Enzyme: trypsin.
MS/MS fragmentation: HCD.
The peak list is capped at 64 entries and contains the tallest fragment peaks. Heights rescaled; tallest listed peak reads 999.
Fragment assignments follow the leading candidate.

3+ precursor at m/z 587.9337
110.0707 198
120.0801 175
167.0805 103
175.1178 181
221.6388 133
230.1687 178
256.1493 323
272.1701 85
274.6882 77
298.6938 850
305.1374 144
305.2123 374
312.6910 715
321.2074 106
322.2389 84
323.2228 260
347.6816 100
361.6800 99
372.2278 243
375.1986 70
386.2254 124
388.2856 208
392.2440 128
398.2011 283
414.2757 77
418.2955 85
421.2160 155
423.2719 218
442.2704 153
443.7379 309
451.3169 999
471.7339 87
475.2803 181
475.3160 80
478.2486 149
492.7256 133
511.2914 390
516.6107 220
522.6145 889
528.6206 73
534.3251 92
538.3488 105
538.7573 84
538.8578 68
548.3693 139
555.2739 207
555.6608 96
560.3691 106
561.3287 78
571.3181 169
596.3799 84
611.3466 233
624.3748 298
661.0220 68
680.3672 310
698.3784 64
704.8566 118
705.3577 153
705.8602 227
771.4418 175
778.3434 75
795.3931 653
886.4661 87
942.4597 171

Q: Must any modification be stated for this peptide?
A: Yes; a TMTpro tag on the N-terminus, phosphorylation on S2, phosphorylation on S6, carbamidomethylation on C7 and a TMTpro tag on K8.

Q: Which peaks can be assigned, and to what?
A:
451.3169,y1
611.3466,y2
778.3434,y3
442.2704,b1
221.6388,b1^2
305.1374,b2^2
361.6800,b3^2
492.7256,b5^2
680.3672,y3-H3PO4
795.3931,y4-H3PO4
398.2011,y4-H3PO4^2
942.4597,y5-H3PO4
471.7339,y5-H3PO4^2
511.2914,b2-H3PO4
256.1493,b2-H3PO4^2
624.3748,b3-H3PO4
312.6910,b3-H3PO4^2
771.4418,b4-H3PO4
386.2254,b4-H3PO4^2
886.4661,b5-H3PO4
443.7379,b5-H3PO4^2
414.2757,a1
555.2739,precursor-H3PO4^3
110.0707,imm. H
120.0801,imm. F
305.2123,intact tag

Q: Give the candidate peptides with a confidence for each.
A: [+304.2071]-HS[+79.9663]LFDS[+79.9663]C[+57.0215]K[+304.2071] - 0.99

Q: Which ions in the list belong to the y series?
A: y1, y2 and y3.